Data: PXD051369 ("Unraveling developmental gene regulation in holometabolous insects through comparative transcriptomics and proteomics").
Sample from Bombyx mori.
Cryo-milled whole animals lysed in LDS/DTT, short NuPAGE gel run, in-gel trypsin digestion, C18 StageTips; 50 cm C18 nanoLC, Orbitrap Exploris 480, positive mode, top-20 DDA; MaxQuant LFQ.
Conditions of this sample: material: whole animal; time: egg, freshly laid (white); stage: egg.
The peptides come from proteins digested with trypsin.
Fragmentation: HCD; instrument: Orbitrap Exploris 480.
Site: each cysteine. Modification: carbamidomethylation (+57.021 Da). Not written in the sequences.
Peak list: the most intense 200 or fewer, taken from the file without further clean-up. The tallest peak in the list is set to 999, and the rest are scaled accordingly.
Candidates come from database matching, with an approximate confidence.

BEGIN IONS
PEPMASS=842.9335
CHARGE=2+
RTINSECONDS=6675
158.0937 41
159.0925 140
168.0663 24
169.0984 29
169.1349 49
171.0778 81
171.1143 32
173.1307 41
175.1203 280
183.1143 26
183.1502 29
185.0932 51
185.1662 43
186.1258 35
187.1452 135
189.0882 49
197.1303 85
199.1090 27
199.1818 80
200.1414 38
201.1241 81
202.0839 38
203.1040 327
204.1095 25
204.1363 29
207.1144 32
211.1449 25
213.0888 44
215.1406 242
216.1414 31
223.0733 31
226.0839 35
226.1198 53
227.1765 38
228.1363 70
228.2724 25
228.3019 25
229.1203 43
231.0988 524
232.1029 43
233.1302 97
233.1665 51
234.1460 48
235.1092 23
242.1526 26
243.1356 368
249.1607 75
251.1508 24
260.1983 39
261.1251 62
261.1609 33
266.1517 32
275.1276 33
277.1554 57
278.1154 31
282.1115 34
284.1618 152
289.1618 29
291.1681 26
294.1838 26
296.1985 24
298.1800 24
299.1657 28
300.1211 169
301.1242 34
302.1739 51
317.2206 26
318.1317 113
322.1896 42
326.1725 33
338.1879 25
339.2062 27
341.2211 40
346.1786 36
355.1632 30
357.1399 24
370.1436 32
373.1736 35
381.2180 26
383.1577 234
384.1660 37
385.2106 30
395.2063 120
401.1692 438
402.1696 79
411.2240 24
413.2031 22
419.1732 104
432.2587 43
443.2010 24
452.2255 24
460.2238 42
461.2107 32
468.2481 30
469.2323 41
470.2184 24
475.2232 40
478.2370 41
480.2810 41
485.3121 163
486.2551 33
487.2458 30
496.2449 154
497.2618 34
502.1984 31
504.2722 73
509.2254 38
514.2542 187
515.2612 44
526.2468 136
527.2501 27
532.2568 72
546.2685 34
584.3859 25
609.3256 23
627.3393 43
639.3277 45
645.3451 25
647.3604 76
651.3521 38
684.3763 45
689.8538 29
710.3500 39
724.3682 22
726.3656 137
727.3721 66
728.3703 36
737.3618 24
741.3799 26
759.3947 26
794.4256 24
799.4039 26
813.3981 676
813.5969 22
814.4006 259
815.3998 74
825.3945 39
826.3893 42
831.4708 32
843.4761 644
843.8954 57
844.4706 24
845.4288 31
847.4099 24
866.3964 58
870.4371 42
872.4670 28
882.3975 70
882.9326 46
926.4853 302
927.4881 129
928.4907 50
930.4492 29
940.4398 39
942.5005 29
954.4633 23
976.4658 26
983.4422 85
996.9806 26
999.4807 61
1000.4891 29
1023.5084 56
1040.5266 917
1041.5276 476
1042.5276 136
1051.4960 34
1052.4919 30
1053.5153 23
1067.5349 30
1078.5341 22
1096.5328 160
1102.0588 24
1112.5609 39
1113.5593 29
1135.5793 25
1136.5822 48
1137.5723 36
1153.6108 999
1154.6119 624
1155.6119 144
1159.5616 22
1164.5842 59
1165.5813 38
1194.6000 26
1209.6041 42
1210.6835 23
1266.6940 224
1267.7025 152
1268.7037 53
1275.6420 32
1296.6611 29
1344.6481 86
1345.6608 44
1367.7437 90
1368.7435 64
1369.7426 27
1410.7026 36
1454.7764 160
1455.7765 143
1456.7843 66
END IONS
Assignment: TESTIINISSIMGYR
Assignment confidence: 99%
Molecular formula: C72H121N19O25S
Theoretical neutral mass: 1683.8502 Da
Matched intensity: 61%
Protein: Alcohol dehydrogenase (101745470, A0A8R2AH85)
Protein positions: 124-138
Precursor neutral mass: 1683.852 Da
Order taken from the database: T1-E2
Ion assignments:
158.09 → y1-NH3
171.08 → int(ST-H2O)
173.13 → int(IS-CO)
175.12 → y1
183.11 → int(IS-H2O)
187.15 → int(TI-CO)
189.09 → int(ST)
197.13 → int(TI-H2O)
199.18 → int(II-CO)
200.14 → int(IN-CO)
201.12 → int(IS)
203.10 → a2
204.11 → a2+i
213.09 → b2-H2O
215.14 → int(TI)
216.14 → int(TI)+i
227.18 → int(II)
228.14 → int(IN)
231.10 → b2
232.10 → b2+i
284.16 → int(STI-H2O)
300.12 → b3-H2O
301.12 → b3-H2O+i
302.17 → int(STI)
318.13 → b3
338.19 → y2
341.22 → int(IIN)
395.21 → y3
401.17 → b4-H2O
402.17 → b4-H2O+i
509.23 → y4-NH3
514.25 → b5-H2O
515.26 → b5-H2O+i
526.25 → y4
527.25 → y4+i
627.34 → b6-H2O
639.33 → y5
645.35 → b6
684.38 → y12^2
726.37 → y6
727.37 → y6+i
728.37 → y6+2i
741.38 → b7-H2O
759.39 → b7
813.40 → y7
814.40 → y7+i
815.40 → y7+2i
926.49 → y8
927.49 → y8+i
928.49 → y8+2i
1023.51 → y9-NH3
1040.53 → y9
1041.53 → y9+i
1042.53 → y9+2i
1136.58 → y10-NH3
1153.61 → y10
1154.61 → y10+i
1155.61 → y10+2i
1266.69 → y11
1267.70 → y11+i
1268.70 → y11+2i
1367.74 → y12
1368.74 → y12+i
1369.74 → y12+2i
1454.78 → y13
1455.78 → y13+i
1456.78 → y13+2i